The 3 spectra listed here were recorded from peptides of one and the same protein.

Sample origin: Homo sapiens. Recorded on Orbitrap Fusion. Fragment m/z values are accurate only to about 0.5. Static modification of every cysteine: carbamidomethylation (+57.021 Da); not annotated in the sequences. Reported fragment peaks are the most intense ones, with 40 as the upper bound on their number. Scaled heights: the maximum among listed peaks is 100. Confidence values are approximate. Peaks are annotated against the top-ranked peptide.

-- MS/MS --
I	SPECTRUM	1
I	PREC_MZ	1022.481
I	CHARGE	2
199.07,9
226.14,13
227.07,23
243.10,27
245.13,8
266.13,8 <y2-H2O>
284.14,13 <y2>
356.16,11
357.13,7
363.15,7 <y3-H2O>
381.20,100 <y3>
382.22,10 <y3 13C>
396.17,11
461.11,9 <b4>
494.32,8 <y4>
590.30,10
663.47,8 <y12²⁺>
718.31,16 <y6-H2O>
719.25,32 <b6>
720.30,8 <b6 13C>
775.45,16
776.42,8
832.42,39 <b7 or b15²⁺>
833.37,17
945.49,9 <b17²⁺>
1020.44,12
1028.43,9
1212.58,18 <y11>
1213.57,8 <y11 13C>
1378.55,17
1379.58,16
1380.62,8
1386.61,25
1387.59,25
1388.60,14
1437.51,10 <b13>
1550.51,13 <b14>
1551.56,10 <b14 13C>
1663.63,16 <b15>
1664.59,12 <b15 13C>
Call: DDDDEEIGGPK[Label:13C(6)15N(2)]EELIPEK[Label:13C(6)15N(2)]
Posterior probability: 99%

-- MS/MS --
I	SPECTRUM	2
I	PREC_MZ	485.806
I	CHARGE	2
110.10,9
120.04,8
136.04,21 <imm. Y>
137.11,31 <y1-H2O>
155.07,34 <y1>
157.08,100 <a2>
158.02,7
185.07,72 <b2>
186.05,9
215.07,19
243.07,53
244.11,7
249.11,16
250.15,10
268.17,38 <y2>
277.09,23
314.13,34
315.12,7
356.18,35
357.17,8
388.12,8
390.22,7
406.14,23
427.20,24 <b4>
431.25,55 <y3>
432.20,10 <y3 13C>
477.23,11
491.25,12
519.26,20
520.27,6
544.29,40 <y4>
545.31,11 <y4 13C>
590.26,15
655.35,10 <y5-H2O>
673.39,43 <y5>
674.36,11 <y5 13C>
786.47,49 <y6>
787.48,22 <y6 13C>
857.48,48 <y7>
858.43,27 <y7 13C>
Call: IAIEIYLK[Label:13C(6)15N(2)]
Posterior probability: 99%

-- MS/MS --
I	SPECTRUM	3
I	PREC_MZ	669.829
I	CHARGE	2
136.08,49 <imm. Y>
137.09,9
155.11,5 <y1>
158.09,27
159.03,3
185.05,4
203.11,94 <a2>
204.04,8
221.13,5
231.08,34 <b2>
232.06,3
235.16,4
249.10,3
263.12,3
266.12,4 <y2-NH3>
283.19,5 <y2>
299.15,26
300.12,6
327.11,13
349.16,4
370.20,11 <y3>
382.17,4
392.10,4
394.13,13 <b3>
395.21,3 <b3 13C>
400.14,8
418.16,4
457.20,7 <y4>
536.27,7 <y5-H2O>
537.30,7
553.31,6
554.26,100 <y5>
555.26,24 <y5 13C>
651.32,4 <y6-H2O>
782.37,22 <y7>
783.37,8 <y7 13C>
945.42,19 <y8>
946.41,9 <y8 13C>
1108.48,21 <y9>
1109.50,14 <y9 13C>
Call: MVYYLDPSSQK[Label:13C(6)15N(2)]
Posterior probability: 99%

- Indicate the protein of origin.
  N-alpha-acetyltransferase 15, NatA auxiliary subunit (NAA15, Q9BXJ9).

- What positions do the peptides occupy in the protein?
  IAIEIYLK (560-567), DDDDEEIGGPKEELIPEK (629-646), MVYYLDPSSQK (771-781).

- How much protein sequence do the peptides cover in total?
  Out of 866 residues, 37; that is 4%.